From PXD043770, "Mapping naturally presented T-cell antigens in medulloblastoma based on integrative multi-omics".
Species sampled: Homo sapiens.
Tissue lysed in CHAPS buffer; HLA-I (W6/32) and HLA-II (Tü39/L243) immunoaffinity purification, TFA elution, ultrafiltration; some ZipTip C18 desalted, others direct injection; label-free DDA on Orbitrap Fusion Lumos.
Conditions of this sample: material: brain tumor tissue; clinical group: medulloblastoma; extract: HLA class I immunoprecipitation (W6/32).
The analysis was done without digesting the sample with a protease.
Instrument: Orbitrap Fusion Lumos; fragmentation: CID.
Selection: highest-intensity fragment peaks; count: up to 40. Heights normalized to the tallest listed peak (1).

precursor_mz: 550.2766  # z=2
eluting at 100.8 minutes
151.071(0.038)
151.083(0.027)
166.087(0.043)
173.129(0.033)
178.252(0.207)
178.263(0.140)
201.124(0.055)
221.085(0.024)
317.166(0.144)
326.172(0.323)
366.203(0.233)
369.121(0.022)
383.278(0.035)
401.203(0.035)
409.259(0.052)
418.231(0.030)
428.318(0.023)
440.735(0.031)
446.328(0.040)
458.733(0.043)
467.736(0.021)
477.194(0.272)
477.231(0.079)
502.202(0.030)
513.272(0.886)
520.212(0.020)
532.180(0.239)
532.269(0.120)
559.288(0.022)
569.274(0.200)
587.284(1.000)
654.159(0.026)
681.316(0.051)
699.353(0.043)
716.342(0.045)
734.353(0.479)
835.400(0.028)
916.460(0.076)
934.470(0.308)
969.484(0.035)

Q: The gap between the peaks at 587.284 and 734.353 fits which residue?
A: That is a gap of 147.069, so it matches phenylalanine (F) (residue mass 147.068).

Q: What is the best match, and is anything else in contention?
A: ESIAWFTVF
Reliability: 0.95

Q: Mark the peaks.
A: y(1)+ = 166.087 | y(3)+ = 366.203 | y(4)+ = 513.272 | y(5)+ = 699.353 | b(4)+ = 401.203 | b(5)+ = 587.284 | b(6)+ = 734.353 | b(7)+ = 835.400 | b(8)+ = 934.470 | b(5)-H2O+ = 569.274 | b(6)-H2O+ = 716.342 | b(8)-H2O+ = 916.460 | a(5)+ = 559.288 | int. SI-CO = 173.129 | int. SI = 201.124

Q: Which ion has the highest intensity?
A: m/z 587.284 is identified as b(5)+, representing the first 5 residues (ESIAW), charge 1+.

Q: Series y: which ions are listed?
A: y1, y3, y4 and y5.